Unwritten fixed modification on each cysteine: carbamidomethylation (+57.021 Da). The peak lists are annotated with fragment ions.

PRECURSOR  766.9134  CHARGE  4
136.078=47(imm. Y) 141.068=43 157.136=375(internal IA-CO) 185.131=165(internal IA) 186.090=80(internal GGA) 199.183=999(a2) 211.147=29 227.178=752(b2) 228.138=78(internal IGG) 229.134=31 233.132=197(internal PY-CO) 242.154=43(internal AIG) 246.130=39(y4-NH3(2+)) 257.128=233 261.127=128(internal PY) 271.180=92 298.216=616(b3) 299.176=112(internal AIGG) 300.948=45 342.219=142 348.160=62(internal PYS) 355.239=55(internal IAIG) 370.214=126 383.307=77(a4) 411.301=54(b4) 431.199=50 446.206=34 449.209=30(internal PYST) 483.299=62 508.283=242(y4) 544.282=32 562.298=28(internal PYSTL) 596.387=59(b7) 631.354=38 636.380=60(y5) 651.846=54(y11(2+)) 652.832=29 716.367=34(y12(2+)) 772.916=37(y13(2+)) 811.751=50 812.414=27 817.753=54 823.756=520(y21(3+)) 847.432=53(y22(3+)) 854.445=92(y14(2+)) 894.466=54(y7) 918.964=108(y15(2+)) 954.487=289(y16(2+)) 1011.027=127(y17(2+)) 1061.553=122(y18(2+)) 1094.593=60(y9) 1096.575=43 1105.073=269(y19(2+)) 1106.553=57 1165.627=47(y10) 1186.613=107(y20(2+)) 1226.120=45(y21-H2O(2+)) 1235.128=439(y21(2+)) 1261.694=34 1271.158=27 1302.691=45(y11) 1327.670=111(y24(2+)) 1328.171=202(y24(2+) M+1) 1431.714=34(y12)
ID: LIAIGGAPYSTLAEYLEHASIEEKPYTK [99%]
Precursor error: +14.4 ppm
Explained intensity: 85%
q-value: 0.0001
Protein match: DNA starvation/stationary phase protection protein (CKN69_08955, A0A7Z8CXW3)
Protein positions: 63-90

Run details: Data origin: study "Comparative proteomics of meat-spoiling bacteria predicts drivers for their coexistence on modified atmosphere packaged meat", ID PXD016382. Recorded for this sample: material: bacterial cells; medium: meat simulation medium; time: exponential growth phase. The proteins were cleaved with trypsin. The instrument in this experiment was Q Exactive HF-X; ions were fragmented by HCD.